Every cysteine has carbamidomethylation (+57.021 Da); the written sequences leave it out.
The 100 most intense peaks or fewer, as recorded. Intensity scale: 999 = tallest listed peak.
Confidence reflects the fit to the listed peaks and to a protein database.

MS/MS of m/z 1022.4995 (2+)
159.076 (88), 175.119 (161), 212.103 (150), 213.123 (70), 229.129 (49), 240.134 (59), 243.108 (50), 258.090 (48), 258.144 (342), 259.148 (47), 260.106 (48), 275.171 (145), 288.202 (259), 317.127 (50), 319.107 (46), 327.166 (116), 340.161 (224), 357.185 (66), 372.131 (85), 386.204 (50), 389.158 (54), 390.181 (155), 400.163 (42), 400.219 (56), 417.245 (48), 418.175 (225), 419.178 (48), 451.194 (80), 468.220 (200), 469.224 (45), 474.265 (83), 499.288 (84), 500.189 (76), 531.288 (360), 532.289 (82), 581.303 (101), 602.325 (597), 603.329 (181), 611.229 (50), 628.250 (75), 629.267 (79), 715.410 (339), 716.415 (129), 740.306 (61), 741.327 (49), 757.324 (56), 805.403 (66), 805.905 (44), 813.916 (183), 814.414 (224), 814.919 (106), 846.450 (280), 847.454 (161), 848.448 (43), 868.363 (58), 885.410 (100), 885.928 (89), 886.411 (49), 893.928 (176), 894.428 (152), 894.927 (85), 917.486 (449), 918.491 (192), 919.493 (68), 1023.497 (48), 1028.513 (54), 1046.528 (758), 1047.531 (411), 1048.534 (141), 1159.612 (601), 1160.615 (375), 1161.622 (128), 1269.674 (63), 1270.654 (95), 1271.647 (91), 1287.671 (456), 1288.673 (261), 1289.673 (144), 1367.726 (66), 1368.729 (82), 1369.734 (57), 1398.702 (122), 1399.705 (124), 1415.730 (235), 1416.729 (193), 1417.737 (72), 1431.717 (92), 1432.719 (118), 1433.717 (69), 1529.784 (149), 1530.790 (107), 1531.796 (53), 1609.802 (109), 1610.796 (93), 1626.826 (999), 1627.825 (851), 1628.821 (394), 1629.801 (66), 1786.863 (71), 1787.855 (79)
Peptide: TGVCPNQQIEAMIAGGEIR - high
PTMs: only the fixed ones; Theoretical neutral mass: 2042.9877 Da; Mass error: -1.6 ppm; Intensity explained: 89%; From protein: 2''-deoxycytidine 5''-triphosphate deaminase-like protein (SPO2498, Q5LQJ2); Species: Ruegeria pomeroyi; Neutral mass: 2042.984 Da
Annotated peaks:
159.076,b2
175.119,y1
212.103,internal-PN
240.134,b3-18
243.108,internal-NQ
258.090,internal-CP
258.144,b3
259.148,b3+i
260.106,internal-VC
288.202,y2
317.127,internal-GVC
340.161,internal-PNQ
372.131,internal-CPN
390.181,a4
400.163,b4-18
400.219,y3-17
417.245,y3
418.175,b4
419.178,b4+i
468.220,internal-PNQQ
469.224,internal-PNQQ+i
474.265,y4
500.189,internal-CPNQ
531.288,y5
532.289,y5+i
581.303,internal-PNQQI
602.325,y6
603.329,y6+i
629.267,b6
715.410,y7
716.415,y7+i
740.306,b7-17
757.324,b7
805.403,y15-17^2
805.905,y15-17^2+i
813.916,y15^2
814.414,y15^2+i
814.919,y15^2+2i
846.450,y8
847.454,y8+i
868.363,b8-17
885.410,y16-17^2
893.928,y16^2
894.428,y16^2+i
894.927,y16^2+2i
917.486,y9
918.491,y9+i
919.493,y9+2i
1028.513,y10-18
1046.528,y10
1047.531,y10+i
1048.534,y10+2i
1159.612,y11
1160.615,y11+i
1161.622,y11+2i
1270.654,y12-17
1271.647,y12-17+i
1287.671,y12
1288.673,y12+i
1289.673,y12+2i
1398.702,y13-17
1399.705,y13-17+i
1415.730,y13
1416.729,y13+i
1417.737,y13+2i
1529.784,y14
1530.790,y14+i
1531.796,y14+2i
1609.802,y15-17
1610.796,y15-17+i
1626.826,y15
1627.825,y15+i
1628.821,y15+2i
1786.863,y16
1787.855,y16+i

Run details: Organisms in this study: Alteromonas macleodii and Ruegeria pomeroyi DSS-3. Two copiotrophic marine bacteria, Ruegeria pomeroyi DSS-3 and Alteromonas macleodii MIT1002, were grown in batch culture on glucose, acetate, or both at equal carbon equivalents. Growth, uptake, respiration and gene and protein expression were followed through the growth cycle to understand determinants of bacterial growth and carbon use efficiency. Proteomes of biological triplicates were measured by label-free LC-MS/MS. Sample conditions: strain: DSS-3; material: cells; medium: acetate. Proteolysis was carried out with trypsin. The peptides were measured on Orbitrap Fusion.